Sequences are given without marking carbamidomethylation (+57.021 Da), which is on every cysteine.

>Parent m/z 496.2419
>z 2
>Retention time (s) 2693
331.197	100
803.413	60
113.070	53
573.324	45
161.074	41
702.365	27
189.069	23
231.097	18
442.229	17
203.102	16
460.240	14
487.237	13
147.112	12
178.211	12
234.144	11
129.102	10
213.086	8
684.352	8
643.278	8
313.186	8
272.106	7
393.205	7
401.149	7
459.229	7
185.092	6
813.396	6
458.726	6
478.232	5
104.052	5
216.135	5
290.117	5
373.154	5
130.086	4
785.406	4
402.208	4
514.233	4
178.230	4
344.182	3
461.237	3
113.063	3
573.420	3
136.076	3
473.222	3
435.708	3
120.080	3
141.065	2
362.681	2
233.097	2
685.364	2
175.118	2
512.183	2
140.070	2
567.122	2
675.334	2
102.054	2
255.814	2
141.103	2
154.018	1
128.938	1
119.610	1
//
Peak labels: 147.112: y1 +K; 234.144: y2 +S; 331.197: y3 +P; 460.240: y4 +E; 573.324: y5 +L; 702.365: y6 +E; 803.413: y7 +T; 402.208: y7^2; 189.069: b2 +GM; 290.117: b3 +T; 129.102: y1-H2O; 130.086: y1-NH3; 216.135: y2-H2O; 313.186: y3-H2O; 442.229: y4-H2O; 684.352: y6-H2O; 785.406: y7-H2O; 393.205: y7-H2O^2; 458.726: y8-H2O^2; 272.106: b3-H2O; 401.149: b4-H2O; 514.233: b5-H2O; 643.278: b6-H2O; 161.074: a2; 487.237: p-H2O^2; 185.092: PS internal; 203.102: TE-CO internal; 213.086: TE-H2O internal; 231.097: TE internal; 233.097: MT internal; 344.182: TEL internal; 473.222: TELE internal; 102.054: E immonium; 104.052: M immonium
Rank 1: GMTELEPSK
Probability correct: 0.99
Molecular formula: C41H70N10O16S
Monoisotopic mass: 990.4692 Da
Matched intensity: 79%
Species: Homo sapiens
Measured neutral mass: 990.469 Da
Residues whose order the peaks leave open: G1-M2

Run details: The sample was prepared from Homo sapiens. The sample: strain: HEK293T; material: cells; genotype: mysterin RING finger and RZ finger mutant (H4014N/H4509A) overexpression; extract: K-ε-GG ubiquitin remnant peptide enrichment. enzyme=trypsin. Spectra were recorded on Orbitrap Fusion Lumos using HCD fragmentation.